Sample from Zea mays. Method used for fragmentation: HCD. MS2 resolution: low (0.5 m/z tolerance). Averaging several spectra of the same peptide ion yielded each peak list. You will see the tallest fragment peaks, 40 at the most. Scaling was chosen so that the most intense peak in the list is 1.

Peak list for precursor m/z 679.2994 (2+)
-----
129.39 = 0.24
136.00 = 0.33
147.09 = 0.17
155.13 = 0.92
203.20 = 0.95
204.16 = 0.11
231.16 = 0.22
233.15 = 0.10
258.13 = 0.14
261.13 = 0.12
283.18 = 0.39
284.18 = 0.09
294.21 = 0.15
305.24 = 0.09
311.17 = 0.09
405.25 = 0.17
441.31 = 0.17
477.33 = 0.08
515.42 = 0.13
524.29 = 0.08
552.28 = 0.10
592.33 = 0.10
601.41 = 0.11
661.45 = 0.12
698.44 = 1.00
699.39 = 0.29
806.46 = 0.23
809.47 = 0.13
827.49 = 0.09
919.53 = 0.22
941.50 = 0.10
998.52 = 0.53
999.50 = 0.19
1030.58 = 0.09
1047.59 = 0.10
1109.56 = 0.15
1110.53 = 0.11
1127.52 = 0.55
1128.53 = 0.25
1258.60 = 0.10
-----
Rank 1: VMEGNEPC[+57.0215]FFK
Reliability: 99%
Mods: carbamidomethylation on C8
Theoretical neutral mass: 1356.5842 Da
Residues the ladder does not order: none
Peaks accounted for:
-----
129.39 = 0.24 (n/a)
136.00 = 0.33 (n/a)
147.09 = 0.17 (y1)
155.13 = 0.92 (n/a)
203.20 = 0.95 (a2)
204.16 = 0.11 (n/a)
231.16 = 0.22 (b2)
233.15 = 0.10 (n/a)
258.13 = 0.14 (n/a)
261.13 = 0.12 (n/a)
283.18 = 0.39 (n/a)
284.18 = 0.09 (n/a)
294.21 = 0.15 (y2)
305.24 = 0.09 (n/a)
311.17 = 0.09 (n/a)
405.25 = 0.17 (y6-H2O²⁺)
441.31 = 0.17 (y3)
477.33 = 0.08 (n/a)
515.42 = 0.13 (n/a)
524.29 = 0.08 (n/a)
552.28 = 0.10 (n/a)
592.33 = 0.10 (n/a)
601.41 = 0.11 (y4)
661.45 = 0.12 (n/a)
698.44 = 1.00 (y5)
699.39 = 0.29 (y5 13C)
806.46 = 0.23 (n/a)
809.47 = 0.13 (y6-H2O)
827.49 = 0.09 (y6)
919.53 = 0.22 (n/a)
941.50 = 0.10 (y7)
998.52 = 0.53 (y8)
999.50 = 0.19 (y8 13C)
1030.58 = 0.09 (n/a)
1047.59 = 0.10 (n/a)
1109.56 = 0.15 (y9-H2O)
1110.53 = 0.11 (n/a)
1127.52 = 0.55 (y9)
1128.53 = 0.25 (y9 13C)
1258.60 = 0.10 (y10)
-----